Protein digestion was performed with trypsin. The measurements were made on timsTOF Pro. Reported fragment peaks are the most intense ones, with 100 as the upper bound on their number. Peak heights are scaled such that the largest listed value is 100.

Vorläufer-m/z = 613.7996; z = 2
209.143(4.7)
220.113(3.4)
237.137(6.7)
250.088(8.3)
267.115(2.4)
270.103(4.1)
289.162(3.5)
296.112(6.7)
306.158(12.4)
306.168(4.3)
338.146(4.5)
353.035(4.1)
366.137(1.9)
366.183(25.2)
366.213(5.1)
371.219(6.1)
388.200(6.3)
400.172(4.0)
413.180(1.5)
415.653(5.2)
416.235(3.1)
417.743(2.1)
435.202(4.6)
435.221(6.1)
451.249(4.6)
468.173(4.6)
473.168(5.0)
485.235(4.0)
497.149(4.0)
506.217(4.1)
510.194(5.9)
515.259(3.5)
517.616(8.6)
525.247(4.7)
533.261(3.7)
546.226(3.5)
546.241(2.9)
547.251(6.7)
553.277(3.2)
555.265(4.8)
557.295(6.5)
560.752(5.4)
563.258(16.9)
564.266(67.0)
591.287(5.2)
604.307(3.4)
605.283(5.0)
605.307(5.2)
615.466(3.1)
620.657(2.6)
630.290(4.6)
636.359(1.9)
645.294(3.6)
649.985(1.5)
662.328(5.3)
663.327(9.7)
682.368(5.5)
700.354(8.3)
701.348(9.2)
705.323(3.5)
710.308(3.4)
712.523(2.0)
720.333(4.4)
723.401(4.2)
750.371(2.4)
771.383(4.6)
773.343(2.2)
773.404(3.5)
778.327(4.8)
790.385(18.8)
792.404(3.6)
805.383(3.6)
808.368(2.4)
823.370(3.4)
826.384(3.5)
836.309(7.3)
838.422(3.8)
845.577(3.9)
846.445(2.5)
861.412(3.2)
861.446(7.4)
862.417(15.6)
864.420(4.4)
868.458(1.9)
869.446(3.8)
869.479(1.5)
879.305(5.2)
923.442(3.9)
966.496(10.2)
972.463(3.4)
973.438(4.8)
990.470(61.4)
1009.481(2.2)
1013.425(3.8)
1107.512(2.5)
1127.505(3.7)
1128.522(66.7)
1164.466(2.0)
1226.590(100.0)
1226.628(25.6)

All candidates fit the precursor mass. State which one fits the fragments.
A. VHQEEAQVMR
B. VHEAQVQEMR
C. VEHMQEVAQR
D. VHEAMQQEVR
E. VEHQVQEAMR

Choose B, VHEAQVQEMR. Matched b and y ion counts: 6 for A, 12 for B, 4 for C, 7 for D and 5 for E.

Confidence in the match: 99%
Fragment assignments:
- 209.143: a2
- 237.137: b2
- 306.158: y2
- 338.146: int. HEA
- 366.183: b3
- 435.202: y3
- 485.235: int. QVQE
- 546.241: y4-NH3
- 555.265: y9-H2O++
- 563.258: y4
- 564.266: y9++
- 605.283: prec-NH3++
- 645.294: y5-NH3
- 662.328: y5
- 790.385: y6
- 792.404: b7
- 861.412: y7
- 972.463: y8-H2O
- 973.438: y8-NH3
- 990.470: y8
- 1127.505: y9
- 1226.590: prec